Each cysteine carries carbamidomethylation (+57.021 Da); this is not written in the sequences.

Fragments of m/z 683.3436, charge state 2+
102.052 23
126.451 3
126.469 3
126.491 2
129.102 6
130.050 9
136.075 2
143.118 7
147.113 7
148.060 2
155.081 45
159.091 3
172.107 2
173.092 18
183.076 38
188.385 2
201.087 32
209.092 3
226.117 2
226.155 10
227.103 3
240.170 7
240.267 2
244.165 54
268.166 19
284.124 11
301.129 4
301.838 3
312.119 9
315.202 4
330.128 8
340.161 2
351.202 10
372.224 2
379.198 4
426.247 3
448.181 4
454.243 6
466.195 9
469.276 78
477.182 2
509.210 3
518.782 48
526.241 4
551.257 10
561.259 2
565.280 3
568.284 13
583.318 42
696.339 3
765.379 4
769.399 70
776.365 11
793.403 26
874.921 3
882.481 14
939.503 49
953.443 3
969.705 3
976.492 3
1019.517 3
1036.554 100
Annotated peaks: 129.102 y1-H2O; 147.113 y1; 155.081 int. PG; 159.091 immonium W; 173.092 a2; 183.076 b2-H2O; 201.087 b2; 209.092 int. EP-H2O; 226.117 int. PGA; 226.155 y2-H2O; 227.103 int. EP; 244.165 y2; 268.166 int. PGL; 284.124 int. EPG; 301.129 int. WN; 312.119 b3-H2O; 315.202 y3; 330.128 b3; 340.161 int. NPGA; 372.224 y4; 454.243 int. PGLW; 466.195 b5-H2O; 469.276 y5; 518.782 y10++; 568.284 int. PGLWN; 583.318 y6; 769.399 y7; 882.481 y8; 939.503 y9; 1036.554 y10
Ranked matches:
- EAEPGLWNPGAPK: near certain, 99%
Mods: none
Formula: C62H92N16O19
Calculated monoisotopic mass: 1364.6725 Da
Cleavages seen: 11 of 12
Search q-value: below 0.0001
Protein match: DUF718 domain protein (SMACR_05414, A0A8S8ZKW3)
Location: 13-25
Neutral mass: 1364.673 Da

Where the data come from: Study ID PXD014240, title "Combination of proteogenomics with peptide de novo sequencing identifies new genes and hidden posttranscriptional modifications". The sample originates from Sordaria macrospora. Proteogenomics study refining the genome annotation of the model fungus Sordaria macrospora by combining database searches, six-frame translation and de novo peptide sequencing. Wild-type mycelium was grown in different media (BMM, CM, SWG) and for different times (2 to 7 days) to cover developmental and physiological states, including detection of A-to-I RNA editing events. Conditions of this sample: strain: R19027 (wild type); genotype: wild type; genome: PRJNA391581; material: mycelium; time: 7 days; medium: BMM liquid medium; method: trypsin digestion, pH 8. The digest was prepared with trypsin.